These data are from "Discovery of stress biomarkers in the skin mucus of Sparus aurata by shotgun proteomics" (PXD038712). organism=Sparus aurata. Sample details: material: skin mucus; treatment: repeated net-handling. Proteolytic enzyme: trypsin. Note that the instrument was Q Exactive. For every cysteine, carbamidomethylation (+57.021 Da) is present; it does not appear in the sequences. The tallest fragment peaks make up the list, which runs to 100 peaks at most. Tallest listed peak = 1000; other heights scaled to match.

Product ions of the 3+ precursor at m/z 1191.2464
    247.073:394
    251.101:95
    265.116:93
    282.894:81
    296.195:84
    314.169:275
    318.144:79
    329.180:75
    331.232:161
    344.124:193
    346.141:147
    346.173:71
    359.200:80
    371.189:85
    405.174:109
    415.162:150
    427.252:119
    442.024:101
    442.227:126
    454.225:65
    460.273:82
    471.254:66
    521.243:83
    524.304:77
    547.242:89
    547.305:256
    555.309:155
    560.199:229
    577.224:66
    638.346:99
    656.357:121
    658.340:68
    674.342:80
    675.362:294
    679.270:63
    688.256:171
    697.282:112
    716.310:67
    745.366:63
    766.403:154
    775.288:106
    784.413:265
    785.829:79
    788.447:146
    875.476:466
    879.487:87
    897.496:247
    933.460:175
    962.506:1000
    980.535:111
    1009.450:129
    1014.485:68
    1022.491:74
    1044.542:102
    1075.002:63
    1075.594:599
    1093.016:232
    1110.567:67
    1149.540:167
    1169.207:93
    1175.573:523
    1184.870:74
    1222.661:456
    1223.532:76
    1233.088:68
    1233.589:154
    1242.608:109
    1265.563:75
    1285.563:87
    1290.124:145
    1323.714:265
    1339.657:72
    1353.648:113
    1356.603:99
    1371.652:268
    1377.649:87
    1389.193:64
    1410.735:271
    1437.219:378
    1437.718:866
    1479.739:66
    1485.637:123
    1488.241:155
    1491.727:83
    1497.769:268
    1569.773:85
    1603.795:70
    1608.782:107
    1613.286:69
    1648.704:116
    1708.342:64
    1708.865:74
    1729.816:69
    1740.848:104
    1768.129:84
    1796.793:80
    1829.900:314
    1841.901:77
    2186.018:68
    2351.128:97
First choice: IAELQTQLTEDEPM(+15.99)DTDQSSTFLSSIQSEIAK
Match confidence: leaning
Close rivals: IAELQTQLTEDEP(+15.99)MDTDQSSTFLSSIQSEIAK - doubtful
Protein: Ubiquitin carboxyl-terminal hydrolase (UCHL5, A0A671VQX5)
Position in protein: 235-266
Ions assigned for the first candidate: 962.506 [y9], 1075.594 [y10], 875.476 [y8], 1222.661 [y11], 675.362 [y6], 314.169 [b3], 1410.735 [y13], 1497.769 [y14], 1371.652 [b12], 1323.714 [y12], 784.413 [b7], 547.305 [y5], 897.496 [b8], 331.232 [y3], 555.309 [b5], 766.403 [b7-H2O], 788.447 [y7], 442.227 [internal AELQ], 656.357 [b6], 427.252 [b4], 1353.648 [b12-H2O], 980.535 [b9-H2O], 1242.608 [b11], 1740.848 [y16], 638.346 [b6-H2O], 879.487 [b8-H2O], 371.189 [internal ELQ], 460.273 [y4], 1841.901 [y17], 329.180 [y6-H2O^2], 658.340 [y6-NH3], 1110.567 [b10-NH3], 471.254 [internal LQTQ]